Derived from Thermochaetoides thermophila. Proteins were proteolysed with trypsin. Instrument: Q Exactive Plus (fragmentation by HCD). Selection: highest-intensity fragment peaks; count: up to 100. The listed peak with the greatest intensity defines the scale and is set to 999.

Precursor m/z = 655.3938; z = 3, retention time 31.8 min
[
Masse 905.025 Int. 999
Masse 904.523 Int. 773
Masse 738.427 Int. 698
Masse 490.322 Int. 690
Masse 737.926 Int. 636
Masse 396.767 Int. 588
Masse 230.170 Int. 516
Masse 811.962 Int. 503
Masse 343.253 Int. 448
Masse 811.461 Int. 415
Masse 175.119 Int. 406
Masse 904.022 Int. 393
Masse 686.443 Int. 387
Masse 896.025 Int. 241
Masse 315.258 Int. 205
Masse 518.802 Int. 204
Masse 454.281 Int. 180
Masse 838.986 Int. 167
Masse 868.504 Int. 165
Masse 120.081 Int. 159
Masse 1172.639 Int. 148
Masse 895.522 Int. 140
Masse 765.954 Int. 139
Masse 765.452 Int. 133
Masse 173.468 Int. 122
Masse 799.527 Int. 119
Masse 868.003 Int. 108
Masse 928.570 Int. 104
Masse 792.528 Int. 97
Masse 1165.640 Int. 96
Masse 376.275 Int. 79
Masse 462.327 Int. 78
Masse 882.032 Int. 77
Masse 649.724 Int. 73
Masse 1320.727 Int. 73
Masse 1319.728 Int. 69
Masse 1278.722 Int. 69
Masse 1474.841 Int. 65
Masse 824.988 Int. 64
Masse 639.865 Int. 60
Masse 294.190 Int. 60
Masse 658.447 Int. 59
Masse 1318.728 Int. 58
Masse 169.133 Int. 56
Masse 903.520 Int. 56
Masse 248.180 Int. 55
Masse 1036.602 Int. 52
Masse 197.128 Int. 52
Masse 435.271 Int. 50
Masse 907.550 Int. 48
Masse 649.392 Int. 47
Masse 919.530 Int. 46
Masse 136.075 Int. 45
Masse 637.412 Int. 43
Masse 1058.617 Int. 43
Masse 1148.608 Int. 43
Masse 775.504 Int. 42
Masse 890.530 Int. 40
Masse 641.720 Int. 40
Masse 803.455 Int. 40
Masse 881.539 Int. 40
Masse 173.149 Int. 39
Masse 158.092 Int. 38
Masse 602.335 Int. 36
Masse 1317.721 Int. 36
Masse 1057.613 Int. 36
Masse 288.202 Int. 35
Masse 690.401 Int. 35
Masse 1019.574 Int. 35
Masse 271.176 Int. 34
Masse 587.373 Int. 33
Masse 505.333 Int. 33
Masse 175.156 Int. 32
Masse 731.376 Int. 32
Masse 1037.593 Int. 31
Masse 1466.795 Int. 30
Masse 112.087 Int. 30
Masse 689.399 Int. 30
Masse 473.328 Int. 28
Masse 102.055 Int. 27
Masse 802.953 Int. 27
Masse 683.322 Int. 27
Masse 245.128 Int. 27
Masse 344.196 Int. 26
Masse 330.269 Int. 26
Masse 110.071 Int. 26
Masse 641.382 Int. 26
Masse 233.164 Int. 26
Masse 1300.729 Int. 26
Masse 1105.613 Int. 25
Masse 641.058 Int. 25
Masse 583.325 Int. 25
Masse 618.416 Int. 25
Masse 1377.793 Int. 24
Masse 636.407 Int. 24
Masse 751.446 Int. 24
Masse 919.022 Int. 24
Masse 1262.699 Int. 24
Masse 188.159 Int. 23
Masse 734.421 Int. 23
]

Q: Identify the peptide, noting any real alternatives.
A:
#1 (tmt)-LFPVIEEDK(tmt)FLR: secure, 99%

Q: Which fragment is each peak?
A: 738.427: y10²⁺+i, 490.322: b2, 737.926: y10²⁺, 396.767: y4²⁺, 230.170: tag ion, 811.962: y11²⁺+i, 343.253: b1, 811.461: y11²⁺, 175.119: y1, 686.443: b4, 896.025: b11²⁺+i, 315.258: a1, 518.802: y6²⁺, 454.281: y5²⁺, 838.986: b10²⁺, 120.081: immonium F, 1172.639: b8, 895.522: b11²⁺, 765.954: b9²⁺+i, 765.452: b9²⁺, 799.527: b5, 928.570: b6, 792.528: y4, 1165.640: y7, 462.327: a2, 649.724: precursor-H2O³⁺+i, 1278.722: y8, 1474.841: y10, 639.865: y8²⁺, 658.447: a4, 169.133: int(PV-CO), 1036.602: y6, 197.128: int(PV), 435.271: y3, 907.550: y5, 649.392: precursor-H2O³⁺, 1058.617: b7+i, 1148.608: y7-NH3, 775.504: y4-NH3, 890.530: y5-NH3, 803.455: y11-NH3²⁺+i, 158.092: y1-NH3, 602.335: int(EDK(tmt)), 1057.613: b7, 288.202: y2, 1019.574: y6-NH3, 271.176: y2-NH3, 587.373: b3, 505.333: int(K(tmt)F), 731.376: int(EEDK(tmt)), 112.087: immonium R-NH3, 689.399: y9²⁺, 102.055: immonium E, 802.953: y11-NH3²⁺, 683.322: int(PVIEED), 245.128: int(FP), 344.196: int(FPV), 583.325: y7²⁺, 618.416: int(K(tmt)FL), 1377.793: y9

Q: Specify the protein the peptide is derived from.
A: trimethyllysine dioxygenase (CTHT_0067480, G0SGT3, Chaetomium thermophilum), residues 364 to 375.

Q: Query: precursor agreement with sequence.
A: Computed m/z 655.3922, giving +2.4 ppm error.

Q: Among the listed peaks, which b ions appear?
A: b1, b2, b3, b4, b5, b6, b7, b8, b9, b10 and b11.